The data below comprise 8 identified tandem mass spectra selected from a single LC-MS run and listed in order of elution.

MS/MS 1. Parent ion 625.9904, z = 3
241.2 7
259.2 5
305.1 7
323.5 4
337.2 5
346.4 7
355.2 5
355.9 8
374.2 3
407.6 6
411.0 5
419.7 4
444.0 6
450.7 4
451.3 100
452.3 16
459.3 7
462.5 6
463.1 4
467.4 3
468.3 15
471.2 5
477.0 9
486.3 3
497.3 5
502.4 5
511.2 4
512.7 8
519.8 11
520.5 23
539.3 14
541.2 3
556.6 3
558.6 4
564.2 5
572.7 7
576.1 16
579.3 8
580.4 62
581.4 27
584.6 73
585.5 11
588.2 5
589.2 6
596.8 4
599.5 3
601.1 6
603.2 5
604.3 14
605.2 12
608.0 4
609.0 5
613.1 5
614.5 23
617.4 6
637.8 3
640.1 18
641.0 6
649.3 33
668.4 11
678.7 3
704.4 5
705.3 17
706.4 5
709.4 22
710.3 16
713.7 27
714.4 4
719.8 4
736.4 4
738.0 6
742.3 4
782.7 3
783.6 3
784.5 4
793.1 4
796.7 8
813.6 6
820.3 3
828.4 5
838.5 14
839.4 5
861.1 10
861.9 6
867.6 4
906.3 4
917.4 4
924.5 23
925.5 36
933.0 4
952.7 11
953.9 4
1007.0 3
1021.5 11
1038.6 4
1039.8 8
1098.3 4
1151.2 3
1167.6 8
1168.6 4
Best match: (tmtpro)-YAEQQNEEEK(tmtpro) (prob. 99%)
Formula: C68[13C]14H128N16[15N]4O29
Precursor error: -0.7 ppm
Taxon: Homo sapiens
Fragment assignments:
- 451.3: y1
- 452.3: y1 M+1
- 468.3: b1
- 477.0: y5^2
- 519.8: b6^2
- 539.3: b2
- 580.4: y2
- 581.4: y2 M+1
- 584.6: b7^2
- 640.1: b8-H2O^2
- 649.3: b8^2
- 668.4: b3
- 709.4: y3
- 713.7: b9^2
- 838.5: y4
- 839.4: y4 M+1
- 924.5: b5
- 1021.5: b6-NH3
- 1038.6: b6
- 1167.6: b7
- 1168.6: b7 M+1

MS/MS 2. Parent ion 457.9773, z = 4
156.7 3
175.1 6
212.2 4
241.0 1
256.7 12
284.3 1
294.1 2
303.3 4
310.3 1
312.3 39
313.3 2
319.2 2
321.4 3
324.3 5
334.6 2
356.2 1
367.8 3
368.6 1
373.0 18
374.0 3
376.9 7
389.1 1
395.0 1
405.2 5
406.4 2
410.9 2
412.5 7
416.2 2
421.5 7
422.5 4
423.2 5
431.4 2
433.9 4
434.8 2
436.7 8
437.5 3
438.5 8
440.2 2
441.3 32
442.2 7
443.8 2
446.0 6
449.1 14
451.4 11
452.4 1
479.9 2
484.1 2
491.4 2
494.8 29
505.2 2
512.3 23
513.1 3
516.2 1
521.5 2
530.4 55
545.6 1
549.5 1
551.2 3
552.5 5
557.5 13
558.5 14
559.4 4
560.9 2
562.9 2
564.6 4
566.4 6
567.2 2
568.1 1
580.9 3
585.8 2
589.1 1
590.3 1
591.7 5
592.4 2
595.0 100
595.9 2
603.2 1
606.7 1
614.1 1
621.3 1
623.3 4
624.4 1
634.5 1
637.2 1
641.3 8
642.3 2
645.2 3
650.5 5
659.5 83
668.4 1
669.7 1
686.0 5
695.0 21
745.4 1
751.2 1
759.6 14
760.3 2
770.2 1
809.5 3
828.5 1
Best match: (tmtpro)-WRPEDAEEAEHR (prob. 99%)
Formula: C72[13C]7H118N22[15N]2O26
Precursor error: -1.3 ppm
Taxon: Homo sapiens
Fragment assignments:
- 175.1: y1
- 256.7: y4^2
- 294.1: y2-H2O
- 312.3: y2
- 373.0: b3^2
- 423.2: y3-H2O
- 441.3: y3
- 442.2: y3 M+1
- 494.8: b5^2
- 512.3: y4
- 513.1: y4 M+1
- 530.4: b6^2
- 595.0: b7^2
- 623.3: y5-H2O
- 624.4: y5-H2O M+1
- 641.3: y5
- 642.3: y5 M+1
- 659.5: b8^2
- 695.0: b9^2
- 759.6: b10^2

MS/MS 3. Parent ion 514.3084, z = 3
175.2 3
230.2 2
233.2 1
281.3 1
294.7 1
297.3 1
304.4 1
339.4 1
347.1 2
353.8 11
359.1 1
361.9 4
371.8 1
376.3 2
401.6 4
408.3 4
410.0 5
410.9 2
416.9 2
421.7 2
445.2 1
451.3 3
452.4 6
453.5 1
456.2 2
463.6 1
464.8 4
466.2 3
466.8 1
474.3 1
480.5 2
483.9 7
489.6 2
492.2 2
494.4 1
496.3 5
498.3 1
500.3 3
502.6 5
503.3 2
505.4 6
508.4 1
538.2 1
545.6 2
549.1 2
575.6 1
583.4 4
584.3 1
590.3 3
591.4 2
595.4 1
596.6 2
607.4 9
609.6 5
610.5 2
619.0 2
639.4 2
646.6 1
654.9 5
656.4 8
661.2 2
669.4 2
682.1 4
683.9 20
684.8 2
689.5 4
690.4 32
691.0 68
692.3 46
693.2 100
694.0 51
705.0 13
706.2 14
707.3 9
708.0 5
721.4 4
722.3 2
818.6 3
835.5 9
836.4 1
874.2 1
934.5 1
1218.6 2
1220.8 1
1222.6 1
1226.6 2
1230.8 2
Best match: (tmtpro)-AC(cam)AVEVK(tmtpro)R (prob. 90%)
Formula: C54[13C]14H119N15[15N]4O18S
Precursor error: -1.2 ppm
Taxon: Homo sapiens
Fragment assignments:
- 175.2: y1
- 353.8: b4^2 or y3^2
- 583.4: y7^2
- 607.4: y2
- 683.9: b7^2
- 689.5: y3-NH3
- 706.2: b4 or y3
- 835.5: y4 or b5

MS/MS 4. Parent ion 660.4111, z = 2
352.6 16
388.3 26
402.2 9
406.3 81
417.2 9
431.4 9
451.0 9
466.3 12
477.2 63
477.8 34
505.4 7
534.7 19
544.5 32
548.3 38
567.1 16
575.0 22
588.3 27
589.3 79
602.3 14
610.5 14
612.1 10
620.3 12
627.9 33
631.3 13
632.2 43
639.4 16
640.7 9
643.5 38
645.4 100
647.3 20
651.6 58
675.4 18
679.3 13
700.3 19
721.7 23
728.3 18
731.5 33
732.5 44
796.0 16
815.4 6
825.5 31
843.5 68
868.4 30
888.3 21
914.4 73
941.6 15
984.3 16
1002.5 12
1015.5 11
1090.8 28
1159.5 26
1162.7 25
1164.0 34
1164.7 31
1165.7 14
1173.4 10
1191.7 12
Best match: (tmtpro)-TAPTPPK(tmtpro) (prob. 95%)
Formula: C48[13C]14H104N10[15N]4O16
Precursor error: -2.2 ppm
Taxon: Homo sapiens
Fragment assignments:
- 406.3: b1
- 477.2: b2
- 548.3: y2
- 645.4: y3
- 651.6: parent-H2O^2
- 675.4: b4
- 843.5: y5
- 914.4: y6

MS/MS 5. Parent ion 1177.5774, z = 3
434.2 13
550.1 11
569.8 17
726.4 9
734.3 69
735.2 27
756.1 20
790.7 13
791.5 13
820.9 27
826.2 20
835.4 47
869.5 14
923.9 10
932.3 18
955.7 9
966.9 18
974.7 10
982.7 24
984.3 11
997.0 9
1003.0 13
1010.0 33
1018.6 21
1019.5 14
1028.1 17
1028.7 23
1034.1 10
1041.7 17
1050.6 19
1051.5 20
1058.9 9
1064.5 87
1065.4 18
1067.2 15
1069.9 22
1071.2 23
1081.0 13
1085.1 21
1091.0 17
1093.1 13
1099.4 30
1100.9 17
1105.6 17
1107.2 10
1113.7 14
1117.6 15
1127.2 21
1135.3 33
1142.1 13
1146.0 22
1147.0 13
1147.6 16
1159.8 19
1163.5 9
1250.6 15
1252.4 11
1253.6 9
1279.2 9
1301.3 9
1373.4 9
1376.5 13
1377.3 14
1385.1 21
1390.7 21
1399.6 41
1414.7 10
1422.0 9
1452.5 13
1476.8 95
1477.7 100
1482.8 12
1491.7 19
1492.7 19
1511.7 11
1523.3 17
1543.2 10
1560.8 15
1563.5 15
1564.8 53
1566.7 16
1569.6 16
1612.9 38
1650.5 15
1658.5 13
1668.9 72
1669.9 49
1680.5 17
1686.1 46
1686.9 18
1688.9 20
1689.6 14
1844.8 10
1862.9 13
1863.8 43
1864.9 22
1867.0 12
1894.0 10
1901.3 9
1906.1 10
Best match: (tmtpro)-EDK(tmtpro)SPSEESAPTTSPESVSGSVPSSGSSGR (prob. 90%)
Formula: C132[13C]14H238N36[15N]4O60
Precursor error: -1.4 ppm
Taxon: Homo sapiens
Fragment assignments:
- 434.2: b1
- 550.1: y6
- 734.3: y8
- 735.2: y8 M+1
- 756.1: b8^2
- 835.4: b10^2
- 932.3: y20^2
- 1028.1: b14^2
- 1050.6: b4-H2O
- 1051.5: b4-NH3
- 1064.5: y12
- 1065.4: y12 M+1
- 1147.6: b5-H2O
- 1163.5: y13
- 1250.6: y14
- 1399.6: b22^2
- 1476.8: y16
- 1477.7: y16 M+1
- 1491.7: y28^2 or b24^2
- 1492.7: b8-H2O
- 1563.5: b26^2 or y17
- 1650.5: b28^2
- 1668.9: b10
- 1669.9: b10 M+1
- 1862.9: y20
- 1867.0: b12

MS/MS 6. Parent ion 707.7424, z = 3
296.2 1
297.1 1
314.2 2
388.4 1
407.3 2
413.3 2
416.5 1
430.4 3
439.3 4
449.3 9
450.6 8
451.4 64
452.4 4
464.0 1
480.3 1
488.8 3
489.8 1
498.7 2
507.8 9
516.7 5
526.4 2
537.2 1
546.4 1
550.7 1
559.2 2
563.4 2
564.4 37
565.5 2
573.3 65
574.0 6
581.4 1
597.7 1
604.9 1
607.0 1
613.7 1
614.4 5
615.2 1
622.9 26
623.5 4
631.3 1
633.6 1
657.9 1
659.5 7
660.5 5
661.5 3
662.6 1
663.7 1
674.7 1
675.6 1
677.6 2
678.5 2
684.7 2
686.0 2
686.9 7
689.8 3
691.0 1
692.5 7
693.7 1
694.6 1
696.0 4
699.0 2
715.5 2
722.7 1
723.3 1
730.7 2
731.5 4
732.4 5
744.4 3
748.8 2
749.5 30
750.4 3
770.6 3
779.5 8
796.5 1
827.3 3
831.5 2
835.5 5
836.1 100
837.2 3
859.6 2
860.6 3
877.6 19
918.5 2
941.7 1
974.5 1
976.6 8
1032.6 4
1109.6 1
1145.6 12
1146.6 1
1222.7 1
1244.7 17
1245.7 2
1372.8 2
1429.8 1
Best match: (tmtpro)-GSPPTSSNIVQGQIK(tmtpro) (prob. 99%)
Formula: C80[13C]14H159N21[15N]4O29
Precursor error: -1.6 ppm
Taxon: Homo sapiens
Fragment assignments:
- 439.3: y5^2
- 449.3: b2
- 451.4: y1
- 452.4: y1 M+1
- 507.8: b8-H2O^2
- 516.7: b8^2
- 564.4: y2
- 565.5: y2 M+1
- 573.3: b9^2
- 622.9: b10^2
- 686.9: b11^2
- 692.5: y3
- 715.5: b12^2
- 744.4: b5
- 749.5: y4
- 750.4: y4 M+1
- 831.5: b6
- 836.1: b14^2
- 860.6: y5-NH3
- 877.6: y5
- 976.6: y6
- 1032.6: b8
- 1145.6: b9
- 1146.6: b9 M+1
- 1244.7: b10
- 1245.7: b10 M+1

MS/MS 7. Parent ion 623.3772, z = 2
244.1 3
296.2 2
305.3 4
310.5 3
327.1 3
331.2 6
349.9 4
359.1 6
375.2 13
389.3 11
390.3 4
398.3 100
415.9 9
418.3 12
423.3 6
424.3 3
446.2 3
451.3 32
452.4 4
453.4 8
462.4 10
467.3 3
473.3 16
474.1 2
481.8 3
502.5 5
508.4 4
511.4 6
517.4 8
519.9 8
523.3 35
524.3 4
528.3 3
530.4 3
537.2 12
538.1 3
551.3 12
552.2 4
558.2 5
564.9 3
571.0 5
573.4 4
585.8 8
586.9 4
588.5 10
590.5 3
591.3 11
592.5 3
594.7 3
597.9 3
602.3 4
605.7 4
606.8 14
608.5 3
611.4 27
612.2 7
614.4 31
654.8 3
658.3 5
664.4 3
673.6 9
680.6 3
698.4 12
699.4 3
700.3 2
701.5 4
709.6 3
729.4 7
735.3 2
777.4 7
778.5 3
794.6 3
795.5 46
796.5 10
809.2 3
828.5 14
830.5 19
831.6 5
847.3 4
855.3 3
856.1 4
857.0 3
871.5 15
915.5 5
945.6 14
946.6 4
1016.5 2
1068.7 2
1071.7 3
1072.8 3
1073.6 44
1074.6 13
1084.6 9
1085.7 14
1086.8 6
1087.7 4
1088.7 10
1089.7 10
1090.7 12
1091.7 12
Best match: (tmtpro)-LVAPADLSR (prob. 90%)
Formula: C49[13C]7H97N13[15N]2O16
Precursor error: -1.2 ppm
Taxon: Homo sapiens
Fragment assignments:
- 375.2: y3
- 418.3: b1
- 473.3: y4-NH3
- 474.1: y4-NH3 M+1
- 517.4: b2
- 588.5: b3
- 614.4: parent-H2O^2
- 658.3: y6
- 729.4: y7
- 828.5: y8
- 871.5: b6
- 1071.7: b8
- 1072.8: b8 M+1

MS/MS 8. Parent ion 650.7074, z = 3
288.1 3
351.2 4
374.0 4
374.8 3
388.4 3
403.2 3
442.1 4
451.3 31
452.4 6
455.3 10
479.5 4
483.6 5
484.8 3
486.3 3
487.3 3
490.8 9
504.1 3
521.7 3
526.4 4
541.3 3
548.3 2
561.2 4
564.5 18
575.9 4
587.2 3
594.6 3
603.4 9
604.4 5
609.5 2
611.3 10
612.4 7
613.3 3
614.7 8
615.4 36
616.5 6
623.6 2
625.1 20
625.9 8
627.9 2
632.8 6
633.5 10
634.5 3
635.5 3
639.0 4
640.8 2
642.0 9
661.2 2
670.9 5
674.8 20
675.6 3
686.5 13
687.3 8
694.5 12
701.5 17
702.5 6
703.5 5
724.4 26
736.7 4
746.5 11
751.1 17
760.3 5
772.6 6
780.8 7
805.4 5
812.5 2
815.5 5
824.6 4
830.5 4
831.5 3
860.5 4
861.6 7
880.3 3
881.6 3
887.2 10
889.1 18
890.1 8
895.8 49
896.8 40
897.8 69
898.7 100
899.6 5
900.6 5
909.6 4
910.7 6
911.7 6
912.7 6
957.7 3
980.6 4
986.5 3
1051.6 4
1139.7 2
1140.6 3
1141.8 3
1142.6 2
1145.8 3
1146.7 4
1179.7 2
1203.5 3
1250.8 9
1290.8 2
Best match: (tmtpro)-LRSPAQYQVVLSER (prob. 98%)
Formula: C80[13C]7H145N23[15N]2O25
Precursor error: -0.8 ppm
Taxon: Homo sapiens
Fragment assignments:
- 486.3: y4-H2O
- 504.1: y4
- 603.4: y5
- 604.4: y5 M+1
- 625.1: b8^2
- 633.5: a3
- 674.8: b9^2
- 724.4: b10^2
- 830.5: y7
- 831.5: y7 M+1
- 957.7: b6

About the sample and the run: Sample organism: Homo sapiens. The digestion used trypsin. How were the spectra acquired? On Orbitrap Eclipse, using CID. Expect fragment mass errors of up to 0.5 m/z.